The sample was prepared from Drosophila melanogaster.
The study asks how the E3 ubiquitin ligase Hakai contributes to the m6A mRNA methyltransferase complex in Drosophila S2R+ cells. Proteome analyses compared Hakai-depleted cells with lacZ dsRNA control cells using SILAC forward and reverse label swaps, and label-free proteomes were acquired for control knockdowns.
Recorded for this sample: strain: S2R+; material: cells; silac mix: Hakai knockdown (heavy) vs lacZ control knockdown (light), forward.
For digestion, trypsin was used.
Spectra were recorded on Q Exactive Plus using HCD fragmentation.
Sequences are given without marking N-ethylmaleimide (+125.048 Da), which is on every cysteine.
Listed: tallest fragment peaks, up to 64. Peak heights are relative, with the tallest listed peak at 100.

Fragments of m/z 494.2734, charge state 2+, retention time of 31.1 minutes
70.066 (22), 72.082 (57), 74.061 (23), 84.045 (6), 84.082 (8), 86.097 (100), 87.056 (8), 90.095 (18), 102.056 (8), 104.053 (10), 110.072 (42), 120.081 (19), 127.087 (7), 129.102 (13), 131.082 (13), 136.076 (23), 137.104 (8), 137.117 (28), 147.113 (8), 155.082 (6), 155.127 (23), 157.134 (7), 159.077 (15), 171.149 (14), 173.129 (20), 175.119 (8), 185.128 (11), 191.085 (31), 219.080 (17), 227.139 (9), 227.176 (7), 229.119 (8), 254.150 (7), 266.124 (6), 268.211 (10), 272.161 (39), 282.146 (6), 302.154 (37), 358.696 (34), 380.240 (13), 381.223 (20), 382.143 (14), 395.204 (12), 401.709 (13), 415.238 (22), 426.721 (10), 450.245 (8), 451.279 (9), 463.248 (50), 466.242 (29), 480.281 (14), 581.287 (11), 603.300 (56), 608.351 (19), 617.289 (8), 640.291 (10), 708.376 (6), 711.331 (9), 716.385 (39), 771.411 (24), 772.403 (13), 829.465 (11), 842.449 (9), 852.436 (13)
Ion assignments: 175.12 is y1+, 395.20 is y3+, 466.24 is y4+, 603.30 is y5+, 302.15 is y5++, 716.39 is y6+, 358.70 is y6++, 829.47 is y7+, 415.24 is y7++, 159.08 is b2+, 272.16 is b3+, 254.15 is b3-H2O+, 131.08 is a2+, 157.13 is int(AI-CO), 185.13 is int(AI), 227.18 is int(IL), 266.12 is int(HAG), 86.10 is immonium L/I, 110.07 is immonium H, 136.08 is immonium Y
Sequence: SAILHAGYR (confidence 99%)
Modifications: none
Precursor error: +2.5 ppm
Cleavages seen: 6 of 8
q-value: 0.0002
From protein: tRNA (guanine(26)-N(2))-dimethyltransferase (Trm1, Q9VK89)
Protein's organism: Drosophila melanogaster
Precursor neutral mass: 986.532 Da
Order not shown by the fragments: S1-A2, G7-Y8